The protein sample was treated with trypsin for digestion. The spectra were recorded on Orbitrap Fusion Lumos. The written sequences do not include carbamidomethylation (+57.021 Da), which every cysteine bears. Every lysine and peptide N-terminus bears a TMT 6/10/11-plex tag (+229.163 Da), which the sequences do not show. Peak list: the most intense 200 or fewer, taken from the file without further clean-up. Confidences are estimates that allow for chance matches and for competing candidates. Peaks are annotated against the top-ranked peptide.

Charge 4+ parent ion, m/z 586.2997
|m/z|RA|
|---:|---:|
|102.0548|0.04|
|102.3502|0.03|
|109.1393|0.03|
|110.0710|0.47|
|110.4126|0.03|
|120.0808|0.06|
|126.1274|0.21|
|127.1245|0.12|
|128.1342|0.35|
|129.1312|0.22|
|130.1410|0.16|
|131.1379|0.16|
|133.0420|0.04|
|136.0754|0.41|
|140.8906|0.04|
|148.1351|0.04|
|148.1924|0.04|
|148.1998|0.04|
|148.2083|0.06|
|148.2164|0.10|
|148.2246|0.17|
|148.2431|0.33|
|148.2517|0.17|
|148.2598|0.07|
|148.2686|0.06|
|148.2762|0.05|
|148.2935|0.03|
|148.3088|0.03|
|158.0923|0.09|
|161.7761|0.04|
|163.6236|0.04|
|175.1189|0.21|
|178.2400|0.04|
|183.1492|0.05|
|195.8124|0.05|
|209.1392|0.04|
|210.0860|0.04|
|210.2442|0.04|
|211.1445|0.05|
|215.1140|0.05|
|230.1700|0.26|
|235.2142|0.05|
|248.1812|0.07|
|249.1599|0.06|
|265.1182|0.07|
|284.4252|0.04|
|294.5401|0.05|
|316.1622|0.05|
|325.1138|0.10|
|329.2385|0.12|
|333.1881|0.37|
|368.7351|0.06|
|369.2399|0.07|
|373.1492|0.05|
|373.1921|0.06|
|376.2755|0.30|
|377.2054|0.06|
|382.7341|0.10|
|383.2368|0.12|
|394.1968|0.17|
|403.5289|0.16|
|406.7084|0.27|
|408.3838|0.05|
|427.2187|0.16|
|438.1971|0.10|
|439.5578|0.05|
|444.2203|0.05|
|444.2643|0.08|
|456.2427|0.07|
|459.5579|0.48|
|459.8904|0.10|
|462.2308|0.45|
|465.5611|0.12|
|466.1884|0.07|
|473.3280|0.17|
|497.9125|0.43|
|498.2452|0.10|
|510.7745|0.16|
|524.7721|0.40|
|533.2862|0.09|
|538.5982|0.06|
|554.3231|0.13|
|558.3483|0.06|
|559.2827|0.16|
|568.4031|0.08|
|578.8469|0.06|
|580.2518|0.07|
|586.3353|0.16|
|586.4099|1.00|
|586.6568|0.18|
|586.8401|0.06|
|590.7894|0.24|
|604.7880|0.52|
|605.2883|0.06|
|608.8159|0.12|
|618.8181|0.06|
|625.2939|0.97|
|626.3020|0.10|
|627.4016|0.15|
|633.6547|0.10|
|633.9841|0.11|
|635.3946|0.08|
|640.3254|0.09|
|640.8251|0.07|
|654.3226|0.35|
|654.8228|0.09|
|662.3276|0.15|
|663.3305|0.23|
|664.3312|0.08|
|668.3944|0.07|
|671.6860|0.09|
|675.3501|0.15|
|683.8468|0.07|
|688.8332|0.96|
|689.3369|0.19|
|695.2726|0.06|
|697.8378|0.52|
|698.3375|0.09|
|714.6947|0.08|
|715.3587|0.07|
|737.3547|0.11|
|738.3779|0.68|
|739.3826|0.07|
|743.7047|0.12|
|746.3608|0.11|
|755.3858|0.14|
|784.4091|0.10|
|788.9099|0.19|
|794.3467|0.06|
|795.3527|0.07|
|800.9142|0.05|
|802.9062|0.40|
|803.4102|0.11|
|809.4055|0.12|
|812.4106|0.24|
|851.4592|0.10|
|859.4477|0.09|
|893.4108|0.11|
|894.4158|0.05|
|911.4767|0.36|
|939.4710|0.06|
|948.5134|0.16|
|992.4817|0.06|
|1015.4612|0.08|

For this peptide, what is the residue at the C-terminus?
R, that is, arginine.

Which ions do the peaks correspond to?
- y5, 625.2939
- b11-H2O^2, 688.8332
- y6, 738.3779
- b9^2, 604.7880
- b11^2, 697.8378
- imm. H, 110.0710
- y4, 462.2308
- b12^3, 497.9125
- imm. Y, 136.0754
- b13^2, 802.9062
- b8^2, 524.7721
- y3, 333.1881
- b7, 911.4767
- reporter ion, 128.1342
- b10^2, 654.3226
- b6^2, 406.7084
- whole tag, 230.1700
- b6, 812.4106
- reporter ion, 129.1312
- y1, 175.1189
- reporter ion, 126.1274
- b11-H2O^2 isotope, 689.3369
- reporter ion, 131.1379
- reporter ion, 130.1410
- b9^3, 403.5289
- y8, 948.5134
- b5, 675.3501
- reporter ion, 127.1245
- b11^3, 465.5611
- b1, 329.2385
- b13^2 isotope, 803.4102
- b12-H2O^2, 737.3547
- b12^2, 746.3608
- b12^3 isotope, 498.2452
- y7, 851.4592
- y5 isotope, 626.3020
- b10^2 isotope, 654.8228
- y1-NH3, 158.0923
- b11^2 isotope, 698.3375
- b14^2, 859.4477
- b2, 444.2643
- b7^2, 456.2427
- y6 isotope, 739.3826
- b9^2 isotope, 605.2883
- internal PL-CO, 183.1492
- internal PL, 211.1445
- y3-NH3, 316.1622
- y4-H2O, 444.2203
- y2-NH3, 215.1140
- imm. E, 102.0548
- imm. C(cam), 133.0420

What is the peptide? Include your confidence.
1. VDSSGHVHCVSPLLYETGR (99%)